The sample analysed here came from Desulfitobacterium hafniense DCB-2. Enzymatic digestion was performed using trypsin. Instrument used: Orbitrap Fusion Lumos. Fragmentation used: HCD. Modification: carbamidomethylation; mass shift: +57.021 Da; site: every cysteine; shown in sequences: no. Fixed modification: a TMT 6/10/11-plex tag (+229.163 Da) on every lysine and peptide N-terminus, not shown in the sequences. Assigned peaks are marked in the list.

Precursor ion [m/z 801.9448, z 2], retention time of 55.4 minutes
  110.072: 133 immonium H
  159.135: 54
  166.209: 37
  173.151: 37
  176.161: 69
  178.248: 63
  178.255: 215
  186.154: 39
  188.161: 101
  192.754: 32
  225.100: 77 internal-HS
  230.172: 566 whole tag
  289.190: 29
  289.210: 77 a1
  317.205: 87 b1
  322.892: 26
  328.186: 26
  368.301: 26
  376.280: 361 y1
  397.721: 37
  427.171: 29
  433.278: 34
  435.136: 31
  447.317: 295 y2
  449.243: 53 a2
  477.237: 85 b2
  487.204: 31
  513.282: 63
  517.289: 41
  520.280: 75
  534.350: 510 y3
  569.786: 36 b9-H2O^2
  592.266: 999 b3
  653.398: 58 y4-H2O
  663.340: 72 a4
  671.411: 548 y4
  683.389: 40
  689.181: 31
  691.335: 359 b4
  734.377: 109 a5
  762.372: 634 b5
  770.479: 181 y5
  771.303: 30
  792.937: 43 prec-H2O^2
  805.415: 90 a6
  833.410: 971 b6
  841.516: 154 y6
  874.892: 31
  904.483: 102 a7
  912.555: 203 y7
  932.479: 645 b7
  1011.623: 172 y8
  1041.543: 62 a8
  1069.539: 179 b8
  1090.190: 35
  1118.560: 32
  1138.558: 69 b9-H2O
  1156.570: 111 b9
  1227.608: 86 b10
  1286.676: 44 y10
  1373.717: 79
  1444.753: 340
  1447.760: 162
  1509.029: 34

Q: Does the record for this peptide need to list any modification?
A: No reportable modification.

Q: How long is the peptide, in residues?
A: Length: 11 residues.

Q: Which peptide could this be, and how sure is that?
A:
#1 SCDVAAVHSAK: 0.99